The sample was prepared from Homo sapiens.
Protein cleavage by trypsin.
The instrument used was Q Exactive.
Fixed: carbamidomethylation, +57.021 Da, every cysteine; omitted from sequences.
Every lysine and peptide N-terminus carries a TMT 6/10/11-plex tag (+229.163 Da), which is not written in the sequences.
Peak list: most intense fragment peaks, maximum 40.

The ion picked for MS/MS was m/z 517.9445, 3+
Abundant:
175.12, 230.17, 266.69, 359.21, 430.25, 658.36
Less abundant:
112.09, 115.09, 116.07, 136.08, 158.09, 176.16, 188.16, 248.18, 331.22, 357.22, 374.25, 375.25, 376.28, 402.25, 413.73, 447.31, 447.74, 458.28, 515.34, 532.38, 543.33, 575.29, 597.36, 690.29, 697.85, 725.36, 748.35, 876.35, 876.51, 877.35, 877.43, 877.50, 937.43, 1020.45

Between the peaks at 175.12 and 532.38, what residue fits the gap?
The gap is 357.26, which matches lysine (K) with a TMT 6/10/11-plex tag, residue mass 357.26.

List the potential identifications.
  EALN(deam)SCN(deam)KR [99%]

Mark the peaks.
175.12 -> y_1, 532.38 -> y_2, 266.69 -> y_2^2, 447.74 -> y_5^2, 359.21 -> b_1, 430.25 -> b_2, 543.33 -> b_3, 658.36 -> b_4, 1020.45 -> b_7, 158.09 -> y_1-NH3, 331.22 -> a_1, 402.25 -> a_2, 112.09 -> Imm-R-NH3, 230.17 -> whole tag

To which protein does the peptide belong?
Nucleolin (NCL, P19338), residues 538 to 546.

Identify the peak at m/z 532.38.
m/z 532.38 is assigned as y_2, that is, the last 2 residues (KR), charge 1+.

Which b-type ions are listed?
b1, b2, b3, b4 and b7.